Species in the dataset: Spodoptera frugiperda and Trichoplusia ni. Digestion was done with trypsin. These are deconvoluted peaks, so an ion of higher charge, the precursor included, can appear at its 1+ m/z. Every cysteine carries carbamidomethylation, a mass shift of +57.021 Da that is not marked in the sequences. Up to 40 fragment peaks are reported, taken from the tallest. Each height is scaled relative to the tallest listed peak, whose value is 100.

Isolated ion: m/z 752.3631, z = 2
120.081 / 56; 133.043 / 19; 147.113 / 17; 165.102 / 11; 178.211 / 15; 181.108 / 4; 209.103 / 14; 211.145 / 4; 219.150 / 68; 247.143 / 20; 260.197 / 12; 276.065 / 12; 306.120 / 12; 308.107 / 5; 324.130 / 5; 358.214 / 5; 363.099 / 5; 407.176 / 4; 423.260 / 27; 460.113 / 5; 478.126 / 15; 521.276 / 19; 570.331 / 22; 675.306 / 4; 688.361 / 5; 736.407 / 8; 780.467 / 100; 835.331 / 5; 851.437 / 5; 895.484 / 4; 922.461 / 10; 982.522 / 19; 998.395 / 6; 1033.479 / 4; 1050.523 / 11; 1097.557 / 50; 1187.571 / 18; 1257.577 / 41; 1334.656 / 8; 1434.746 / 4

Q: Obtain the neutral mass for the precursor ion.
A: 1502.712 Da; that is (m/z − 1.00728) times 2.

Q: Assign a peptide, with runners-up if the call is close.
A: VFCDSDPLFYIK (0.99)

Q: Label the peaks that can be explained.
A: 120.081 [immonium F], 133.043 [immonium C(cam)], 147.113 [y(1)], 211.145 [int PL], 219.150 [a(2)], 247.143 [b(2)], 260.197 [y(2)], 276.065 [int CD], 308.107 [int FC], 358.214 [int PLF], 363.099 [int CDS], 407.176 [b(3)], 423.260 [y(3)], 478.126 [int CDSD], 521.276 [int PLFY], 570.331 [y(4)], 780.467 [y(6)], 895.484 [y(7)], 982.522 [y(8)], 1097.557 [y(9)], 1257.577 [y(10)]

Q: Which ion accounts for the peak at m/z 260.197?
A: m/z 260.197 is identified as y(2), representing the last 2 residues (IK), charge 1+.

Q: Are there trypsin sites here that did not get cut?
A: No missed sites.

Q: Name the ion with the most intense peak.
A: You are looking at y(6) at m/z 780.467, which corresponds to the last 6 residues (PLFYIK), charge 1+.